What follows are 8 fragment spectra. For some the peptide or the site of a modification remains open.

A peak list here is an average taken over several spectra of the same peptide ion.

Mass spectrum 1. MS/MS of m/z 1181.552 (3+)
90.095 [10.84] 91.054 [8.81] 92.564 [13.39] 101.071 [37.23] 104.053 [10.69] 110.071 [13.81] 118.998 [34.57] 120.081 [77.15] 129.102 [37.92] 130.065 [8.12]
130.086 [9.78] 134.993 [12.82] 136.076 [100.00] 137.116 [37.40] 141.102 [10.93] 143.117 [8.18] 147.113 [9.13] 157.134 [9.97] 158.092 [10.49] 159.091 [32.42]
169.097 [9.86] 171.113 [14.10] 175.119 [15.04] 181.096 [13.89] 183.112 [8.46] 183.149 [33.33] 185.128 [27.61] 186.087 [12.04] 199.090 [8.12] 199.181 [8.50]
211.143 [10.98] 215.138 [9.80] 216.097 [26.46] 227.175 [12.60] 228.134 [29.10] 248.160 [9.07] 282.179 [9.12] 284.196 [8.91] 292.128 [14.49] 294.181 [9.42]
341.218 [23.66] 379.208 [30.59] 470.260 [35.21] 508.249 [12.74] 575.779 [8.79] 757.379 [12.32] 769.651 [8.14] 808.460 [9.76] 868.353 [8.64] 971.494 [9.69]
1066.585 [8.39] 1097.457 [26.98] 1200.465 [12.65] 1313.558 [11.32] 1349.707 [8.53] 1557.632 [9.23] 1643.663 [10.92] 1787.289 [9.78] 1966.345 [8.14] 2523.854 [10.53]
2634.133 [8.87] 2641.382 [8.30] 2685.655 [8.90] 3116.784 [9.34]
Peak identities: {"y1 +R": 175.119, "y3 +GF": 379.208, "y4 +E": 508.249, "y7 +C[Carbamidomethyl]EA": 868.353, "y9 +TQ": 1097.457, "y10 +C": 1200.465, "y11 +L": 1313.558, "y15": 1643.663, "y24": 2634.133, "b2 +II": 227.175, "b3 +N": 341.218, "b4 +E": 470.260, "y1-NH3": 158.092, "a2": 199.181, "imm. Q": 101.071, "imm. F": 120.081, "imm. Y": 136.076}
Best match: IINEISPAAN[Deamidated]TALEGLYQSGDALCTQC[Carbamidomethyl]EAEGFR
Certainty: 0.90
Molecular formula: C150H236N40O55S2
Intensity explained: 40%

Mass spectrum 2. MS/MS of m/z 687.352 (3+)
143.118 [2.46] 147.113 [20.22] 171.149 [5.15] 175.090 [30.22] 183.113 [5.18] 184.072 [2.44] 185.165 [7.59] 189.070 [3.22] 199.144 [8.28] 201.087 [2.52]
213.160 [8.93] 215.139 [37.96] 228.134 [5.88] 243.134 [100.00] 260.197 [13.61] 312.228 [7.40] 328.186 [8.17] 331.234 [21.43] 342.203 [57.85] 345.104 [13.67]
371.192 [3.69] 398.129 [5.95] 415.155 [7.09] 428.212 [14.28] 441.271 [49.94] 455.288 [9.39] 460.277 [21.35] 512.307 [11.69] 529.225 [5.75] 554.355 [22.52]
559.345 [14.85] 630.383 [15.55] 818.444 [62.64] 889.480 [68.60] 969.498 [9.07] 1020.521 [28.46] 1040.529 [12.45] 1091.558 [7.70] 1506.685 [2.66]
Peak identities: {"y1 +K": 147.113, "y2 +L": 260.197, "y3 +A": 331.234, "y4 +E": 460.277, "y5 +V": 559.345, "y6 +A": 630.383, "y8 +MG": 818.444, "y9 +A": 889.480, "y10 +M": 1020.521, "y11 +A": 1091.558, "y15": 1506.685, "b2 +IE": 243.134, "b3 +V": 342.203, "b4 +V": 441.271, "b5 +I": 554.355, "b10": 1040.529, "a2": 215.139, "internal VV-CO": 171.149, "internal VI-CO": 185.165, "internal MG": 189.070, "internal VV": 199.144, "internal EA": 201.087, "internal VI": 213.160, "internal GAV": 228.134, "internal VVI": 312.228, "internal EVV": 328.186, "internal N[Deamidated]ND": 345.104, "internal AVEA": 371.192}
Best match: IEVVIAN[Deamidated]NDAMAMGAVEALK
Certainty: 0.55
Competing matches: IEVVIANN[Deamidated]DAMAMGAVEALK, probability 0.40
The site of the modification is ambiguous.

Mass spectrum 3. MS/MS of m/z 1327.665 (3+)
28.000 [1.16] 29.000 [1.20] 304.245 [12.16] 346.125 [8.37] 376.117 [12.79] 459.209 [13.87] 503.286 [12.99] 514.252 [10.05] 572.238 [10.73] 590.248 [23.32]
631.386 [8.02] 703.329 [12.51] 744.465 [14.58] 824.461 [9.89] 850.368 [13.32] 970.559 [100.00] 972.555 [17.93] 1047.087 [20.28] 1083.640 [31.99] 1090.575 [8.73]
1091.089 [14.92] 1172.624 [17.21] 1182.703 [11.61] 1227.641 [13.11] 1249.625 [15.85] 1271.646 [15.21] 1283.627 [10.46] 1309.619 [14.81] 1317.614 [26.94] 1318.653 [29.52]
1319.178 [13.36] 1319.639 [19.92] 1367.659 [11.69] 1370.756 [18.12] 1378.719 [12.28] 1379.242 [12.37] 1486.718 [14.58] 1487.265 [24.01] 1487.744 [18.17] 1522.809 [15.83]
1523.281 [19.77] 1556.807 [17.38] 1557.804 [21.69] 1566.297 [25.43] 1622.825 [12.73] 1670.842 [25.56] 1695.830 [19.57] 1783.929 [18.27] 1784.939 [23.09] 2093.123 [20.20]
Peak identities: {"y4": 503.286, "y5 +K": 631.386, "y6 +L": 744.465, "y8 +PE": 970.559, "y9 +L": 1083.640, "y10 +V": 1182.703, "y12 +GM": 1370.756, "y14 +GE": 1556.807, "y16 +LN[Deamidated]": 1784.939, "y20++": 1091.089, "y21++ +Y": 1172.624, "y25++": 1379.242, "y27++ +SE": 1487.265, "y28++ +A": 1522.809, "y29++ +S": 1566.297, "b4": 459.209, "b5 +M": 590.248, "b6 +L": 703.329, "b7 +M[Oxidation]": 850.368, "y22-H2O++": 1227.641, "y29-NH3++": 1557.804, "b5-H2O": 572.238, "internal TDE": 346.125, "internal DEM": 376.117, "y27++ isotope": 1487.744}
Best match: ITDEMLM[Oxidation]SASETLAQYSPLVLN[Deamidated]GEGMVLPELKDIQK
Certainty: 0.98
Molecular formula: C173H286N40O60S3
Intensity explained: 56%

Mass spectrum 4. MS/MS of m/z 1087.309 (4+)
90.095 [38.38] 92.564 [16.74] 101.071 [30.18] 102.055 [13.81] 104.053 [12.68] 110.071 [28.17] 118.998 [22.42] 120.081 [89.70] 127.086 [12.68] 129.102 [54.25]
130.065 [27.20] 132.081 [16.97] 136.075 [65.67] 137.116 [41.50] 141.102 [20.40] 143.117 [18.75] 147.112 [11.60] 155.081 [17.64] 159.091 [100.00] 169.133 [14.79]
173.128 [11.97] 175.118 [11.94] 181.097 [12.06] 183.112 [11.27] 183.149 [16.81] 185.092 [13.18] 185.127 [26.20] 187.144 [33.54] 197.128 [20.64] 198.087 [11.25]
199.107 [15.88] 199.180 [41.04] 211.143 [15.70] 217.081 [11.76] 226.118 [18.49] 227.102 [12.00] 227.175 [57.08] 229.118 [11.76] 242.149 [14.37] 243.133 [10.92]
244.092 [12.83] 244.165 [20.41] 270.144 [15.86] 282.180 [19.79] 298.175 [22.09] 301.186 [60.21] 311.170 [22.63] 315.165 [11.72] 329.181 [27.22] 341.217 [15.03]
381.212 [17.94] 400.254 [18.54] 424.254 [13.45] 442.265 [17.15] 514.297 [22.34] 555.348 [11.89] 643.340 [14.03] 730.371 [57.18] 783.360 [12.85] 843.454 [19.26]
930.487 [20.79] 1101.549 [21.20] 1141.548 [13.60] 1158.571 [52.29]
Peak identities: {"y1 +K": 147.112, "y2 +P": 244.165, "y3 +G": 301.186, "y4 +V": 400.254, "y5 +N": 514.297, "y6 +E": 643.340, "y7 +S": 730.371, "y8 +I": 843.454, "y9 +S": 930.487, "y11 +GN": 1101.549, "y12 +G": 1158.571, "b2 +IL": 227.175, "b5 +INT": 555.348, "y1-H2O": 129.102, "y12-NH3": 1141.548, "a2": 199.180, "internal GP-CO": 127.086, "internal GP": 155.081, "internal TP-H2O": 181.097, "internal PS": 185.092, "internal LA": 185.127, "internal TP": 199.107, "internal SE": 217.081, "internal DL": 229.118, "internal EN": 244.092, "internal TPA": 270.144, "internal LAP": 282.180, "internal PSL": 298.175, "internal INT-H2O": 311.170, "internal NSI": 315.165, "internal INT": 329.181, "internal LIN": 341.217, "internal LINT": 442.265, "imm. Q": 101.071, "imm. E": 102.055, "imm. F": 120.081, "imm. Y": 136.075, "imm. W": 159.091}
Best match: ILINTPASQGGIGDLYNFKLAPSLTLGCGSWGGNSISENVGPK
Certainty: 0.90
Molecular formula: C193H305N51O61S
Intensity explained: 69%

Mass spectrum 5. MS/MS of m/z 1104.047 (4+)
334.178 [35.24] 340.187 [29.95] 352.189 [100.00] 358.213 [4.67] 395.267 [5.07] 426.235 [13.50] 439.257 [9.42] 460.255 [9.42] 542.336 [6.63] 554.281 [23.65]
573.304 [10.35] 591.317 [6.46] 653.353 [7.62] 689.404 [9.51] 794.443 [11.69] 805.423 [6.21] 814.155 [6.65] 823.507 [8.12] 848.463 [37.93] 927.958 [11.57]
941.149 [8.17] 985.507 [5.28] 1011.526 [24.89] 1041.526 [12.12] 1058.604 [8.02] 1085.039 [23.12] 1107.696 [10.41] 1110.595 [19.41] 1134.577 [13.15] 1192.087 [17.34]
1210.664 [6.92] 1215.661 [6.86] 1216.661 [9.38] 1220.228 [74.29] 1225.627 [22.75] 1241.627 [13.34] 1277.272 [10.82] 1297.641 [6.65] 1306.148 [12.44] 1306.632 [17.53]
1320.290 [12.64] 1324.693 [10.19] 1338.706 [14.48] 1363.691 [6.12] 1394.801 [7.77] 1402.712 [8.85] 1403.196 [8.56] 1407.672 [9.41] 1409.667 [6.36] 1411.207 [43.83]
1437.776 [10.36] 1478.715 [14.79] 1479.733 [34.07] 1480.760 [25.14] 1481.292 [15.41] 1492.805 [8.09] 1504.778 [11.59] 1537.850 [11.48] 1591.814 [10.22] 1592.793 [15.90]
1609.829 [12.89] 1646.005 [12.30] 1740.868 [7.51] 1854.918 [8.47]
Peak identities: {"y4": 460.255, "y7 +PYK": 848.463, "y8 +Y": 1011.526, "y9 +V": 1110.595, "y10 +D": 1225.627, "y11 +I": 1338.706, "y12 +V": 1437.776, "y14 +GD": 1609.829, "y14++": 805.423, "y15 +M": 1740.868, "y16 +N": 1854.918, "y16++": 927.958, "y18++ +NL": 1041.526, "y19++ +S": 1085.039, "y20++ +V": 1134.577, "y21++ +D": 1192.087, "y22++ +V": 1241.627, "y23++ +E": 1306.148, "y25++ +PI": 1411.207, "y25+++": 941.149, "b4": 395.267, "b5 +F": 542.336, "b6 +F": 689.404, "b15": 1592.793, "y14-H2O": 1591.814, "y23-NH3++": 1297.641, "y25-NH3++": 1402.712, "internal PIE": 340.187, "internal PIF": 358.213, "internal PIEV": 439.257, "internal PIEVD": 554.281, "internal PIEVDV": 653.353, "y23++ isotope": 1306.632, "y25-NH3++ isotope": 1403.196}
Best match: IAPIFFN[Deamidated]TMEDAGALPIEVDVSNLNMGDVIDVYPYKGEVR
Certainty: 0.99
Molecular formula: C199H306N46O63S2
Intensity explained: 49%

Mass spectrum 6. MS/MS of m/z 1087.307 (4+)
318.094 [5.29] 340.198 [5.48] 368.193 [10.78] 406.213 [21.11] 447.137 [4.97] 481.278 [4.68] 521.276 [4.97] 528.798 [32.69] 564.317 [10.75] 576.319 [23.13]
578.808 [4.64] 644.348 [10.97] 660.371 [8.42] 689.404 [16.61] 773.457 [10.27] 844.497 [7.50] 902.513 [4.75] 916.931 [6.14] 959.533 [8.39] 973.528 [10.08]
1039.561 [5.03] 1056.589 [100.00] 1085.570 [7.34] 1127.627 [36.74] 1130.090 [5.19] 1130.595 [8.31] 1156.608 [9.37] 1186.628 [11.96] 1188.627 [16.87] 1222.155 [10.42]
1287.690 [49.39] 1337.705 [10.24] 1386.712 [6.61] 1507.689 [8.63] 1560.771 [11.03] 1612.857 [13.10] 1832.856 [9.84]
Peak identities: {"y3 +MQK": 406.213, "y5 +GI": 576.319, "y6 +L": 689.404, "y8 +NV": 902.513, "y9 +G": 959.533, "y10 +P": 1056.589, "y10++": 528.798, "y11 +A": 1127.627, "y11++": 564.317, "b6": 660.371, "b7 +I": 773.457, "b8 +A": 844.497, "b9 +E": 973.528, "b11 +TN": 1188.627, "b12 +V": 1287.690, "b12++": 644.348, "b15 +PLD": 1612.857, "b21++": 1130.595, "b25++": 1337.705, "b29++": 1560.771, "y10-NH3": 1039.561, "internal SDD": 318.094, "internal PGNV": 368.193, "internal ESDD": 447.137, "internal PGNVL": 481.278}
Best match: KFGVEVIAETNVPLDPN[Deamidated]VHQAIAMVESDDVAPGNVLGIMQK
Certainty: 0.90
Molecular formula: C191H309N49O62S2
Intensity explained: 83%

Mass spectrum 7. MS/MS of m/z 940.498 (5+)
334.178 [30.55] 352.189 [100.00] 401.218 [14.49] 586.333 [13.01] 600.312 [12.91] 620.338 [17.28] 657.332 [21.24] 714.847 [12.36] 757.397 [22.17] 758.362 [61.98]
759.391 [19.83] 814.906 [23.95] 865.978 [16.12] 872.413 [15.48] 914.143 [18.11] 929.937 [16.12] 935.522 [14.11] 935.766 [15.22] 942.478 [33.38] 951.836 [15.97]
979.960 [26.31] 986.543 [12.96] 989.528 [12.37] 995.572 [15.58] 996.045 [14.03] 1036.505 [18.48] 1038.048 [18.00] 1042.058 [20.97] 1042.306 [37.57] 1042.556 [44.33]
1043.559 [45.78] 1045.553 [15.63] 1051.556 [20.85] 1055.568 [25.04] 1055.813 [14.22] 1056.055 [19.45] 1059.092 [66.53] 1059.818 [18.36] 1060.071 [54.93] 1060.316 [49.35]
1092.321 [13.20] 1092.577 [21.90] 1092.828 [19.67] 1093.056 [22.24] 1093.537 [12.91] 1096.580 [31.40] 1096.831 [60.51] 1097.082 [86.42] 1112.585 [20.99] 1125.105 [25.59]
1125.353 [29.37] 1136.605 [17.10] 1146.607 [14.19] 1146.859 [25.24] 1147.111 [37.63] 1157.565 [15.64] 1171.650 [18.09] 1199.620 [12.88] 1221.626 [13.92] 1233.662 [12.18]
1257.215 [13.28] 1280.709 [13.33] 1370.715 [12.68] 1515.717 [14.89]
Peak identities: {"y6": 620.338, "y7 +H": 757.397, "y9 +GQ": 942.478, "y10 +L": 1055.568, "y11 +G": 1112.585, "y12 +S": 1199.620, "y12++": 600.312, "y13++ +N": 657.332, "y14++ +D": 714.847, "y15 +S": 1515.717, "y15++": 758.362, "y16++ +I": 814.906, "y17++ +D": 872.413, "y18++ +N[Deamidated]": 929.937, "y21++ +ILT": 1093.537, "y40+++": 1370.715, "b25++": 1257.215, "y4-NH3": 401.218}
Best match: ISIFAGQSGVGKSSLLN[Deamidated]ALLGLQKEILTN[Deamidated]DISDNSGLGQHTTTAAR
Certainty: 0.75
Competing matches: ISIFAGQ[Deamidated]SGVGKSSLLN[Deamidated]ALLGLQKEILTNDISDNSGLGQHTTTAAR, probability 0.10
The site of the modification is ambiguous.

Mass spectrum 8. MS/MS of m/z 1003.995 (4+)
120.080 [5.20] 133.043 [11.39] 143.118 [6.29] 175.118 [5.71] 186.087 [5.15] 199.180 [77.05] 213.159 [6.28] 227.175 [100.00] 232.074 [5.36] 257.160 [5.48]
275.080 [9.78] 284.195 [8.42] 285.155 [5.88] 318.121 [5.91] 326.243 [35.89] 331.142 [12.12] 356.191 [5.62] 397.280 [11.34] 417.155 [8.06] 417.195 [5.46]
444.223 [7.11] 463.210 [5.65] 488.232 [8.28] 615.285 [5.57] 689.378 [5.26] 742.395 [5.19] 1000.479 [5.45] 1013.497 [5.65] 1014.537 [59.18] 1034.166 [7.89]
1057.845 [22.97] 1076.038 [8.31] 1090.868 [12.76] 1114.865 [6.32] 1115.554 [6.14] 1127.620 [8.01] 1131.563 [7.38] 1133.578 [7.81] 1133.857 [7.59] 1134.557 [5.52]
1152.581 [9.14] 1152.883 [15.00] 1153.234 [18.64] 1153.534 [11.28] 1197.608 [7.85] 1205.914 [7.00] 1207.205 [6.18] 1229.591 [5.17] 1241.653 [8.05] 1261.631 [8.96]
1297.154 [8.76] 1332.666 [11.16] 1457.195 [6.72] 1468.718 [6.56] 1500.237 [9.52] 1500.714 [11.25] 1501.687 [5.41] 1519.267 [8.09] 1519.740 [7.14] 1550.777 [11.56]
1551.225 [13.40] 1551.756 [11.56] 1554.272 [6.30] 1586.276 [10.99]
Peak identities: {"y1 +R": 175.118, "y3 +QC[Carbamidomethyl]": 463.210, "y5 +LI": 689.378, "y8 +PVE": 1014.537, "y9 +I": 1127.620, "y10 +N": 1241.653, "y19++": 1197.608, "y24++": 1457.195, "y25++ +S": 1500.714, "y26++ +T": 1551.225, "y29+++ +AVA": 1114.865, "y30+++ +G": 1133.857, "y31+++ +G": 1152.883, "b2 +II": 227.175, "b3 +V": 326.243, "b4 +A": 397.280, "b8": 742.395, "b28++": 1500.237, "b28+++": 1000.479, "y2-NH3": 318.121, "y25-CH4SO++": 1468.718, "a2": 199.180, "internal GGA": 186.087, "internal IV": 213.159, "internal AC[Carbamidomethyl]": 232.074, "internal C[Carbamidomethyl]GG": 275.080, "internal IVA": 284.195, "internal GGAV": 285.155, "internal VAC[Carbamidomethyl]": 331.142, "internal IVAC[Carbamidomethyl]": 444.223, "imm. C(cam)": 133.043, "y31+++ isotope": 1153.234}
Best match: IIVAC[Carbamidomethyl]GGAVATSTM[Oxidation]AAEEIKELC[Carbamidomethyl]QN[Deamidated]HNIPVELIQC[Carbamidomethyl]R
Certainty: 0.80
Competing matches: IIVAC[Carbamidomethyl]GGAVATSTM[Oxidation]AAEEIKELC[Carbamidomethyl]QNHN[Deamidated]IPVELIQC[Carbamidomethyl]R, probability 0.10
The site of the modification is ambiguous.

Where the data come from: Origin (species): Escherichia coli. Dissociation method: HCD.